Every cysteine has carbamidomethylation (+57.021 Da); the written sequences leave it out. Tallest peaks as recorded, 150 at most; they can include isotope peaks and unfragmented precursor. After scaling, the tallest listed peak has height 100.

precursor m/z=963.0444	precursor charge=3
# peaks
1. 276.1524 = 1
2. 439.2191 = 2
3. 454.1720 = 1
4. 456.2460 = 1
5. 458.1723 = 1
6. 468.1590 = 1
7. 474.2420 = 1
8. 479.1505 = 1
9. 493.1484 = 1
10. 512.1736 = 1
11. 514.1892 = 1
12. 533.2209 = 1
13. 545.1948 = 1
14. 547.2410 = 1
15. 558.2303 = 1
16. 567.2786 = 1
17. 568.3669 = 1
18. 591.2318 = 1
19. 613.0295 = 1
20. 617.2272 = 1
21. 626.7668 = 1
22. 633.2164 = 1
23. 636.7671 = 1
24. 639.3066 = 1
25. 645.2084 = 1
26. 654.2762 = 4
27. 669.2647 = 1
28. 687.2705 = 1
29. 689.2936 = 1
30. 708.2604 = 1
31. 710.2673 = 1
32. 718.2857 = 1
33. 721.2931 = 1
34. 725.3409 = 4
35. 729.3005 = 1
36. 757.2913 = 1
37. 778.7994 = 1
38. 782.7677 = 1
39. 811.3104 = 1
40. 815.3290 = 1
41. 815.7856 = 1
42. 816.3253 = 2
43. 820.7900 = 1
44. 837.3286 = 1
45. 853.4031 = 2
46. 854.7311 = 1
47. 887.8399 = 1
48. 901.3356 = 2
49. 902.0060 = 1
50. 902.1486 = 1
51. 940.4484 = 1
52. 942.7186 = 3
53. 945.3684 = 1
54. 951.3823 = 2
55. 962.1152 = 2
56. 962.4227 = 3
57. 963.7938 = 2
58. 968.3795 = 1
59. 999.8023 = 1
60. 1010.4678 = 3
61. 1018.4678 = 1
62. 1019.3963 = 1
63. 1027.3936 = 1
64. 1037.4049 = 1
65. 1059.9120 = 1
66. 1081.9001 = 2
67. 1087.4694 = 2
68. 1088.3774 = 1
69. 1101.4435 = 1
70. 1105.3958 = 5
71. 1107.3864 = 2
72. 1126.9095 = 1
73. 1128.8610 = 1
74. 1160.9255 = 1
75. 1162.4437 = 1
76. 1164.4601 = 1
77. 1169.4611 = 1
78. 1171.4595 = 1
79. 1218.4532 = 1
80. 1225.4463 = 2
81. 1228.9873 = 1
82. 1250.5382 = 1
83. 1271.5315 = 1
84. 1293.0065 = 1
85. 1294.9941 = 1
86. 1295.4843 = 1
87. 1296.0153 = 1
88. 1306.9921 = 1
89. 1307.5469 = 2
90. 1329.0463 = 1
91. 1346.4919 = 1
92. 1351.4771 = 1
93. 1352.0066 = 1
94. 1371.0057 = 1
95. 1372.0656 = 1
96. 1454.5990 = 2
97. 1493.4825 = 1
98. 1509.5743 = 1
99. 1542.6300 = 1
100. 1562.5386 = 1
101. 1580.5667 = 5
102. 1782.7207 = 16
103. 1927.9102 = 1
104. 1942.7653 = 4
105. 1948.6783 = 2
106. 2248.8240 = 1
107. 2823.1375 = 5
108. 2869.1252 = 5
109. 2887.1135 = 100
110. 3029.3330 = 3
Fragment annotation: {"276.1524": "y2", "439.2191": "y3", "567.2786": "y4", "725.3409": "y6", "853.4031": "y7", "940.4484": "y8", "1087.4694": "y9", "1250.5382": "y10", "1307.5469": "y11", "654.2762": "y11++", "1454.5990": "y12", "1782.7207": "y16", "1942.7653": "y17", "1351.4771": "y23++", "901.3356": "y23+++", "558.2303": "b5", "687.2705": "b6", "816.3253": "b7", "945.3684": "b8", "1105.3958": "b9", "1346.4919": "b12", "1580.5667": "b14", "1081.9001": "b19++", "1160.9255": "b21++", "1371.0057": "b24++", "1027.3936": "y18-H2O++", "669.2647": "b6-H2O", "1088.3774": "b9-NH3", "708.2604": "b13-H2O++", "1562.5386": "b14-H2O", "2887.1135": "prec"}
Best hit: GKDPCEEECPGSSM(ox)GYM(ox)SQSAQYEK (firm)
Modified residues: oxidation on M14 and oxidation on M17 | Precursor mass error: +0.9 ppm | Intensity explained: 67% | Bond coverage: 18 of 24 | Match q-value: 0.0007 | Stretches of unproven order: G1-K2, D3-C5, P10-S12, S20-A21

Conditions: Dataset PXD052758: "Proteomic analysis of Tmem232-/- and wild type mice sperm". The sample under study is from Mus musculus. Recorded for this sample: material: sperm from caudal epididymis; time: 8 weeks old; multiplexed genotypes: Tmem232 knockout and wild type. Protease: trypsin. Recorded on timsTOF Pro. These are deconvoluted peaks, so an ion of higher charge, the precursor included, can appear at its 1+ m/z.